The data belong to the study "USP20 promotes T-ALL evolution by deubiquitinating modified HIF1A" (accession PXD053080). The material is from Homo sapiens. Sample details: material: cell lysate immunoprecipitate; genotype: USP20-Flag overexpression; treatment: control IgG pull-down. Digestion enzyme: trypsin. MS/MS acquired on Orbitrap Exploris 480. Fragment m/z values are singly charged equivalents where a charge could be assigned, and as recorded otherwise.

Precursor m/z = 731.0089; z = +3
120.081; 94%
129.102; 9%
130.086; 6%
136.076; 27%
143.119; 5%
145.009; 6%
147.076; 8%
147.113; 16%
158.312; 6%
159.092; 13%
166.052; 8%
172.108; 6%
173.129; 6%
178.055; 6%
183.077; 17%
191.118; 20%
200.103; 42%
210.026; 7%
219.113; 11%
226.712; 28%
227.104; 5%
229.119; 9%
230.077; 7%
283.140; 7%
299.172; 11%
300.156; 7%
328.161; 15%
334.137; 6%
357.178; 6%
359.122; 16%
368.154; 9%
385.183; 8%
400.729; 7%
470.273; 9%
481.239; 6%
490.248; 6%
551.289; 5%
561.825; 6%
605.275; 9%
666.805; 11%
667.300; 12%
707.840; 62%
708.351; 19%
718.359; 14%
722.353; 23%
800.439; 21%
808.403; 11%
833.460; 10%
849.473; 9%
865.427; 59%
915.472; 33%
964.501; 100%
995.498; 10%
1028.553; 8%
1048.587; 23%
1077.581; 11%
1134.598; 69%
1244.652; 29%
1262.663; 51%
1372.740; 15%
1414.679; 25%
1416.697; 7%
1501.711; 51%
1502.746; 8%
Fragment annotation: 147.113 (y(1)), 800.439 (y(7)), 400.729 (y(7)++), 915.472 (y(8)), 1028.553 (y(9)), 1414.679 (y(12)), 707.840 (y(12)++), 1501.711 (y(13)), 219.113 (b(2)), 334.137 (b(3)), 129.102 (y(1)-H2O), 130.086 (y(1)-NH3), 191.118 (a(2)), 357.178 (internal NEL), 359.122 (internal DNE), 120.081 (immonium F)
Peptide: FADNELSPEC[+57.0215]LDGAQHFLK [fairly high]
Elemental formula: C96H143N25O32S
Mass error: -0.1 ppm
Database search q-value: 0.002
From protein: Protein arginine N-methyltransferase 5 (PRMT5, O14744)
Residues: 440-458
Precursor neutral mass: 2190.005 Da
Residues the ladder does not order: F1-A2, N4-L6, P8-C10, G13-L18